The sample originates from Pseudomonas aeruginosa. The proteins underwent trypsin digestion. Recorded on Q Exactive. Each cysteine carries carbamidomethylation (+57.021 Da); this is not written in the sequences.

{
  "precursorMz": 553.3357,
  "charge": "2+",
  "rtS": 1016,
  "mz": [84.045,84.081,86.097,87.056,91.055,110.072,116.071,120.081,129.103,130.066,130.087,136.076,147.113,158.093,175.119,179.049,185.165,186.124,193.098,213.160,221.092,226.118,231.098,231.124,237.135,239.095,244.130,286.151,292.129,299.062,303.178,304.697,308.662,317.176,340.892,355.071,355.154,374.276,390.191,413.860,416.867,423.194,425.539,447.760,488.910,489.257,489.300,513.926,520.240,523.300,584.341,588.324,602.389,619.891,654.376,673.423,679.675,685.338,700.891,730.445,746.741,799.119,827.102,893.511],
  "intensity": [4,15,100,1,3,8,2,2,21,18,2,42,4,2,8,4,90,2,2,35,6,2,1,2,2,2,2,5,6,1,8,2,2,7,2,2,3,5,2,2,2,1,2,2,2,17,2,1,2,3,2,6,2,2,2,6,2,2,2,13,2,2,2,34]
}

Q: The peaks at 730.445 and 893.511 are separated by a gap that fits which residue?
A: Measured gap 163.066 versus residue mass 163.063: a match to tyrosine (Y).

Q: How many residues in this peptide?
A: Residue count: 10.

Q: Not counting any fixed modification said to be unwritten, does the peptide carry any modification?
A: None to report.

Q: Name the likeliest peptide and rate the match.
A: IVYGALDKVK
Estimated probability: 0.99

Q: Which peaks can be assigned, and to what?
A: 86.097 imm(L/I); 185.165 a2+; 136.076 imm(Y); 213.160 b2+; 893.511 y8+; 129.103 y1-H2O+; 84.081 imm(K-NH3); 730.445 y7+; 221.092 YG internal; 673.423 y6+; 292.129 YGA internal; 374.276 y3+; 147.113 y1+; 244.130 DK internal; 602.389 y5+; 130.087 y1-NH3+; 193.098 YG-CO internal; 489.300 y4+